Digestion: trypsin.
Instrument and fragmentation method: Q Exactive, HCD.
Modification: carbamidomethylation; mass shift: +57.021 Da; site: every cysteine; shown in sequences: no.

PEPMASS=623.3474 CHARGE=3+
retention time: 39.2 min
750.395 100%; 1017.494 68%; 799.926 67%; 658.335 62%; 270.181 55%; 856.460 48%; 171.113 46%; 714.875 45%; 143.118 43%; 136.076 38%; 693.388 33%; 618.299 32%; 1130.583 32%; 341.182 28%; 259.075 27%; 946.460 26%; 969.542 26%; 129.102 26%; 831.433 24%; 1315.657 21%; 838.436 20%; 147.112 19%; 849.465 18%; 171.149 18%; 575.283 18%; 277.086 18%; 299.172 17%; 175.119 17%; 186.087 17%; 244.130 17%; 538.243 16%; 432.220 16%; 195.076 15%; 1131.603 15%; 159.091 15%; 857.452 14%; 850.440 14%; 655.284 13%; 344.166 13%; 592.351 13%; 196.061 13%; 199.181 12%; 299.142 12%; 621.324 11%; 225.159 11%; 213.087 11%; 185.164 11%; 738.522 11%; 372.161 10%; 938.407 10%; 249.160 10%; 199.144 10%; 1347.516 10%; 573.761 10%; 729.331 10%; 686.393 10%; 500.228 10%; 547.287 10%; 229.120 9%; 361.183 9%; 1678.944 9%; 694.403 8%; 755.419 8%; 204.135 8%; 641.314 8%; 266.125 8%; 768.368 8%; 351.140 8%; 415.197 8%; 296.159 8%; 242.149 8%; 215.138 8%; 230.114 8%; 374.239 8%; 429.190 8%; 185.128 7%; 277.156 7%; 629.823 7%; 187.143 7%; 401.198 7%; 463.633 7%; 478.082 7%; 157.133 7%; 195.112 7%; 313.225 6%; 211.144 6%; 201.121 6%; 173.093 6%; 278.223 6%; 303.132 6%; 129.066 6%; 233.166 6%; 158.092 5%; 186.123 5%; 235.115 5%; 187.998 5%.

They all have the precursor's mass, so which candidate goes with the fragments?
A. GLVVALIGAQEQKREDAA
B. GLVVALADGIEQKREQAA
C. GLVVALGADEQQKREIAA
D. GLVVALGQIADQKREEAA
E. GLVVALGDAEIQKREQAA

The peptide is GLVVALGQIADQKREEAA (D).

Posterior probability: 0.99
Identified fragments: {"143.118": "a2", "171.113": "b2", "242.149": "internal-ALG", "270.181": "b3", "299.172": "internal-LGQ", "415.197": "internal-REE", "575.283": "y5", "629.823": "y11++", "658.335": "y12++", "714.875": "y13++", "750.395": "y14++", "799.926": "y15++", "831.433": "y7", "849.465": "y16++", "946.460": "y8", "1017.494": "y9", "1130.583": "y10", "1315.657": "y12"}